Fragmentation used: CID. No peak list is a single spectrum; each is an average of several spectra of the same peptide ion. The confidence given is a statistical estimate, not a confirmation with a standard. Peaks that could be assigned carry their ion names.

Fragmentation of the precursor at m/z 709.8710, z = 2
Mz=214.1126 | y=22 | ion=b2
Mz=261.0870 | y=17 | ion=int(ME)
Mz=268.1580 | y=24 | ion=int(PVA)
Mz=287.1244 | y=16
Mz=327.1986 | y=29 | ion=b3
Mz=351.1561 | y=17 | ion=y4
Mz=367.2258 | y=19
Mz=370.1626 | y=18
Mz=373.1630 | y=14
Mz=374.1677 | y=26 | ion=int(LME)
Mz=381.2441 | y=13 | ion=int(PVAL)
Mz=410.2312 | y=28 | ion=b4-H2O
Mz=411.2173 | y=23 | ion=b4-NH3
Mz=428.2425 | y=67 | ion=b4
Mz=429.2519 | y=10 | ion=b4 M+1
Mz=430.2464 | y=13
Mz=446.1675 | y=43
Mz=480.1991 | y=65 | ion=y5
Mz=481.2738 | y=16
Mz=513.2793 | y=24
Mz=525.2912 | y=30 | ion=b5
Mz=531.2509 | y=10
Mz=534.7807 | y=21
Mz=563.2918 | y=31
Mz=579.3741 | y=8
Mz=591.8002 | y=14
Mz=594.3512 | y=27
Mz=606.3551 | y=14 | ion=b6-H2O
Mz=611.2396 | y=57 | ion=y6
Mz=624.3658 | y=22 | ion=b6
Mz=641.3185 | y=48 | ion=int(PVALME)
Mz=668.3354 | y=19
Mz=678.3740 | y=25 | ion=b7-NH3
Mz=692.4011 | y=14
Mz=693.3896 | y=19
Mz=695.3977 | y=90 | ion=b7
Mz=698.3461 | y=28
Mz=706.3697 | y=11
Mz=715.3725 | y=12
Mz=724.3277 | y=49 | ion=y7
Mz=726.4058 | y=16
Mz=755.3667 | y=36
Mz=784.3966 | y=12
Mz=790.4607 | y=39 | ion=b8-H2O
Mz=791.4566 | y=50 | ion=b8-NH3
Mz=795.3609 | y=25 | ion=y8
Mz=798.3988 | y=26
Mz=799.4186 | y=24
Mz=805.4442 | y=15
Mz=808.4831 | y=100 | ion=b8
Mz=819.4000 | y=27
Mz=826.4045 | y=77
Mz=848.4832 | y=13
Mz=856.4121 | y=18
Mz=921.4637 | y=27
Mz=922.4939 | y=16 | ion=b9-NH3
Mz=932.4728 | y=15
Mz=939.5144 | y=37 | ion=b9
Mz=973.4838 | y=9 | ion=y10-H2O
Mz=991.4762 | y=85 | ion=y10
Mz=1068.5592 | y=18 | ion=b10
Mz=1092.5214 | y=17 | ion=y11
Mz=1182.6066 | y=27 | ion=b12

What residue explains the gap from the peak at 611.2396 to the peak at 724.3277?
The match is leucine or isoleucine (L/I): gap 113.0881, residue mass 113.0841.

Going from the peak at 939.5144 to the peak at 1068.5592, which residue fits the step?
With a residue mass of 129.0426, glutamate (E) matches the gap of 129.0448.

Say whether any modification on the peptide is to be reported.
None.

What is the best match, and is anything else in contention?
VNLTPVALMEGGAF
Reliability: 99%
Competing matches: none

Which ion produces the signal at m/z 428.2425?
For m/z 428.2425, the assignment is b4: the first 4 residues (VNLT), charge 1+.

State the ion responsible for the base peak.
What appears at m/z 808.4831 is b8, namely the first 8 residues (VNLTPVAL), charge 1+.

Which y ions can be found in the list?
y4, y5, y6, y7, y8, y10 and y11.

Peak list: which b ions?
b2, b3, b4, b5, b6, b7, b8, b9, b10 and b12.